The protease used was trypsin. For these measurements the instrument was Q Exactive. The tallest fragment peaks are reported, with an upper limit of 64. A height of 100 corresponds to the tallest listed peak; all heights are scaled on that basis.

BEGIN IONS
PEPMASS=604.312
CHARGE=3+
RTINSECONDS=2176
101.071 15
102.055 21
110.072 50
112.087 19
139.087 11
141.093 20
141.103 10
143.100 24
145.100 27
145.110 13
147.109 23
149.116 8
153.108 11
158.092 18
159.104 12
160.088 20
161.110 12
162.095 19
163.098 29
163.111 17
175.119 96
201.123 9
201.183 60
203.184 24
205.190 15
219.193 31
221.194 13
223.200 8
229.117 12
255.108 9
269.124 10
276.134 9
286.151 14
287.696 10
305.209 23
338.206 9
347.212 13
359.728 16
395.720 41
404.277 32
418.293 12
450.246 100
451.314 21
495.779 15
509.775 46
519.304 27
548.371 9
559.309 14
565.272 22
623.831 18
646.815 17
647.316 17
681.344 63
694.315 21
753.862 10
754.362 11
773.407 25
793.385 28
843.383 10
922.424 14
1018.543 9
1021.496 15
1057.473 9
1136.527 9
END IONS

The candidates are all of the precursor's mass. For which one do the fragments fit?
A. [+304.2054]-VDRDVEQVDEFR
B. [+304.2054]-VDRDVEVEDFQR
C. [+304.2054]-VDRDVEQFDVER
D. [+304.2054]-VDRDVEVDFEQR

It is B, [+304.2054]-VDRDVEVEDFQR. The counts of b and y ions that match are 12 for A, 18 for B, 12 for C and 14 for D.

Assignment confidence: firm, 99%
Fragment assignments:
y3	450.246
y1	175.119
b9^2	681.344
b6^2	509.775
b4^2	395.720
b1	404.277
y6	793.385
b2	519.304
b4-17	773.407
y4	565.272
immonium E	102.055
y5	694.315
immonium R-17	112.087
y1-17	158.092
b8^2	623.831
y10^2 isotope	647.316
y10^2	646.815
immonium Q	101.071
y8	1021.496
y2-17	286.151
y7	922.424
b7^2	559.309
int VE	229.117
b3^2	338.206
int FQ	276.134
b6	1018.543
y9	1136.527
int VE-28	201.123